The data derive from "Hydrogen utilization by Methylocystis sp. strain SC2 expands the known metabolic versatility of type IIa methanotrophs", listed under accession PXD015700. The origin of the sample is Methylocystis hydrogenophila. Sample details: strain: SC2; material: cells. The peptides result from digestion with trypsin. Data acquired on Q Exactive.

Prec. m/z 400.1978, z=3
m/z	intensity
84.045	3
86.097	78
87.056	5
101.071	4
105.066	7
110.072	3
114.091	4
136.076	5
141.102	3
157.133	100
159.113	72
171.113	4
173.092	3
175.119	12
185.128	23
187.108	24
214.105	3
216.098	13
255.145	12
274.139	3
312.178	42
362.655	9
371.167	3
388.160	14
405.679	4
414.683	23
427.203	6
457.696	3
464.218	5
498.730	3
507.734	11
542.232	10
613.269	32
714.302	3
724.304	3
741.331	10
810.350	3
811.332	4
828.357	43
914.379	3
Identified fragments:
175.119 → y1 +R
312.178 → y2 +H
427.203 → y3 +D
214.105 → y3^2
542.232 → y4 +D
613.269 → y5 +A
741.331 → y6 +Q
371.167 → y6^2
828.357 → y7 +S
414.683 → y7^2
464.218 → y8^2 +V
507.734 → y9^2 +S
185.128 → b2 +AL
724.304 → y6-NH3
362.655 → y6-NH3^2
810.350 → y7-H2O
811.332 → y7-NH3
405.679 → y7-H2O^2
498.730 → y9-H2O^2
157.133 → a2
159.113 → internal SV-CO
187.108 → internal SV
216.098 → internal SQ
274.139 → internal SVS
84.045 → imm. Q-NH3
86.097 → imm. L/I
101.071 → imm. Q
110.072 → imm. H
Proposed peptide: ALSVSQADDHR [99%]
Mods: none | Formula: C48H79N17O19 | Theoretical neutral mass: 1197.5738 Da | Mass error: -1.9 ppm | Share of listed intensity explained: 89% | Backbone bonds with an ion: 9 of 10 | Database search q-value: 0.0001 | Observed mass: 1197.572 Da